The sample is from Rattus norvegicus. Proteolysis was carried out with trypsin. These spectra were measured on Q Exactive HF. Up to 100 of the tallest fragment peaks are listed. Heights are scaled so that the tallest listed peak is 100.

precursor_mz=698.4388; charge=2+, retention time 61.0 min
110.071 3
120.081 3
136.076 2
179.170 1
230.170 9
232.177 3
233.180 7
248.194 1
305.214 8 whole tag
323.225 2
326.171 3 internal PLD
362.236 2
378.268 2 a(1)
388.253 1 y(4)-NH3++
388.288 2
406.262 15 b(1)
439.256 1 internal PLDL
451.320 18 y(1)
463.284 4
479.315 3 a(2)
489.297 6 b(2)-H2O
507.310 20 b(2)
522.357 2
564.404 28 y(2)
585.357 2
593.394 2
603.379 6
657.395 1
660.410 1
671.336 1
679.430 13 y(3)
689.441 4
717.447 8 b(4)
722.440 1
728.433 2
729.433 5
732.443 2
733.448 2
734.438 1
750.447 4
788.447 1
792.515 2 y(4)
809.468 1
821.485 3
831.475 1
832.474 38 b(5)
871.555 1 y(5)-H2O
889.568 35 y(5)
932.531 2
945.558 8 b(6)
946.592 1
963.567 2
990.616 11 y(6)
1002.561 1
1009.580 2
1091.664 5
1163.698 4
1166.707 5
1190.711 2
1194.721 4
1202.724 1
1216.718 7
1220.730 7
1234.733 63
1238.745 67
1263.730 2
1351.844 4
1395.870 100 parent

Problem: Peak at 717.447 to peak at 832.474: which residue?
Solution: That is a gap of 115.027, so it matches aspartate (D) (residue mass 115.027).

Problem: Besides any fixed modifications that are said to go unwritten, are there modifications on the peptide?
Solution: Yes. Mods: a TMTpro tag on the N-terminus and a TMTpro tag on K7.

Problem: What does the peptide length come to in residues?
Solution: Number of residues: 7.

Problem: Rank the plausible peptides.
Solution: (+304.21)-TTPLDLK(+304.21) (prob. 99%)

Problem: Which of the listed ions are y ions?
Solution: y1, y2, y3, y4, y5 and y6.

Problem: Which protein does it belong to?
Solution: E3 ubiquitin-protein ligase UBR4 (Ubr4, Q2TL32), residues 4127 to 4133.

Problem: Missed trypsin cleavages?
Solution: None present.